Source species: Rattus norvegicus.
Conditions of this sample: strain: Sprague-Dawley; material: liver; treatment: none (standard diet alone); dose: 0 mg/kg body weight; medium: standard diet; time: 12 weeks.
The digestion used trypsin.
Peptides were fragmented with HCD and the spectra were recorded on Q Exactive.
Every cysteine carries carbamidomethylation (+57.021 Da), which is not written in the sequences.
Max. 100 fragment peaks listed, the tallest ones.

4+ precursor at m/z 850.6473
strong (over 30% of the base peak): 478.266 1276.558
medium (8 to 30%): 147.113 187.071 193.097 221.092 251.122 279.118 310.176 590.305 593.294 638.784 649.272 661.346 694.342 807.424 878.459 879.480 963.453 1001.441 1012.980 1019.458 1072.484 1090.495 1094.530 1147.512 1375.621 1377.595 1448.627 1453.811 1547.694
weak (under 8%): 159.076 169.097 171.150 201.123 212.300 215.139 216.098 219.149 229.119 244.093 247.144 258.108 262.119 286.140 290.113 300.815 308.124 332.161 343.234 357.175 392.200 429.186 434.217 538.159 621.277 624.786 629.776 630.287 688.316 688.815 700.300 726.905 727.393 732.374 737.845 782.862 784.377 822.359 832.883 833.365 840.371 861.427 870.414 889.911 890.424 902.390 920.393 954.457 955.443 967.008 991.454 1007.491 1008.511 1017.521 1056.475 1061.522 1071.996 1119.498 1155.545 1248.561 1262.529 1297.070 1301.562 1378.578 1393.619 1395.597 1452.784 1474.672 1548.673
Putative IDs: none found
Measured neutral mass: 3398.560 Da